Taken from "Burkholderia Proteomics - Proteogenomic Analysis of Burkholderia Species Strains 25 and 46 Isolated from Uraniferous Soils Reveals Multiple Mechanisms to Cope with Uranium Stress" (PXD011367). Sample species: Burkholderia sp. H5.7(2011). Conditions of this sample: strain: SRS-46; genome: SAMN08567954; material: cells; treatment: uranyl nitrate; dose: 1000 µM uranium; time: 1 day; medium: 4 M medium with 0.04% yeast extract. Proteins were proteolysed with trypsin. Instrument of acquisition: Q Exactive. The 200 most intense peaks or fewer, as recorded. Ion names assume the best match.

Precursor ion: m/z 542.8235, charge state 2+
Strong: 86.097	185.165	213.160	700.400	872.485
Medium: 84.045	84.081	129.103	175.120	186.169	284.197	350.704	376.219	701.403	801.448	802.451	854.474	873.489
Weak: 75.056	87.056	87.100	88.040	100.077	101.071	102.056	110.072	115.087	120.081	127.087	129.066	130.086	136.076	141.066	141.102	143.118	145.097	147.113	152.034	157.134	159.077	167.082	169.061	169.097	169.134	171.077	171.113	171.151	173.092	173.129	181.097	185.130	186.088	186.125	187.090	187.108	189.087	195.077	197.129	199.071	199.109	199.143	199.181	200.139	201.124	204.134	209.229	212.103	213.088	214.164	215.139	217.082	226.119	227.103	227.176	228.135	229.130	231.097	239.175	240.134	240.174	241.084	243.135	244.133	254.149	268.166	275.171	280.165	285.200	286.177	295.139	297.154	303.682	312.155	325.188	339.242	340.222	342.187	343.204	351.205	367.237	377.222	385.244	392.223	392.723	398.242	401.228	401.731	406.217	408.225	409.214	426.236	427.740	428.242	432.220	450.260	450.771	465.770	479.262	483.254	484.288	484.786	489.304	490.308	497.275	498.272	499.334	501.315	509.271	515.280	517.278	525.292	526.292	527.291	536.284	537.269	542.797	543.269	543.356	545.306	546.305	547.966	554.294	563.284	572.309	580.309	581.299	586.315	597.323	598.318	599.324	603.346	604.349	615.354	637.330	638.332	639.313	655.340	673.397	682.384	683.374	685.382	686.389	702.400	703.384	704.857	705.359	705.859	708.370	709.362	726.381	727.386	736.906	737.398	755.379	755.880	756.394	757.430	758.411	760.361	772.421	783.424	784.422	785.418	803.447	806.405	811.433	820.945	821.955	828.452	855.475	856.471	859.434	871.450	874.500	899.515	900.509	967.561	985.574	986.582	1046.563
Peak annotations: 147.113 y1 +K, 275.171 y3 +GA, 376.219 y4 +T, 489.304 y5 +L, 603.346 y6 +N, 700.400 y7 +P, 350.704 y7++, 801.448 y8 +T, 401.228 y8++, 872.485 y9 +A, 985.574 y10 +L, 213.160 b2 +VL, 284.197 b3 +A, 385.244 b4 +T, 129.103 y1-H2O, 130.086 y1-NH3, 200.139 y2-H2O, 201.124 y2-NH3, 586.315 y6-NH3, 682.384 y7-H2O, 683.374 y7-NH3, 342.187 y7-NH3++, 784.422 y8-NH3, 392.223 y8-H2O++, 854.474 y9-H2O, 427.740 y9-H2O++, 967.561 y10-H2O, 484.288 y10-H2O++, 367.237 b4-H2O, 185.165 a2, 101.071 int(GA-CO), 129.066 int(GA), 141.066 int(TG-H2O), 145.097 int(AT-CO), 157.134 int(LA-CO), 159.077 int(TG), 171.113 int(TP-CO), 173.092 int(AT), 181.097 int(TP-H2O), 185.130 int(LA), 197.129 int(LT-H2O), 199.109 int(TP), 212.103 int(PN), 215.139 int(LT), 228.135 int(NL), 268.166 int(LAT-H2O), 286.177 int(LAT), 325.188 int(PNL), 426.236 int(TPNL), 483.254 int(PNLTG), 554.294 int(PNLTGA), 84.081 imm K-NH3, 86.097 imm L/I, 87.056 imm N, 87.100 imm L/I isotope, 186.169 a2 isotope, 214.164 b2 isotope, 285.200 b3 isotope, 351.205 y7++ isotope, 377.222 y4 isotope, 392.723 y8-H2O++ isotope, 401.731 y8++ isotope, 428.242 y9-H2O++ isotope, 484.786 y10-H2O++ isotope, 490.308 y5 isotope, 604.349 y6 isotope, 701.403 y7 isotope, 702.400 y7 2nd isotope, 802.451 y8 isotope, 803.447 y8 2nd isotope, 855.475 y9-H2O isotope, 856.471 y9-H2O 2nd isotope, 873.489 y9 isotope, 874.500 y9 2nd isotope, 986.582 y10 isotope
Interpretation: VLATPNLTGAK (99%)
Formula: C48H85N13O15 | Calculated monoisotopic mass: 1083.6288 Da | Intensity explained: 78%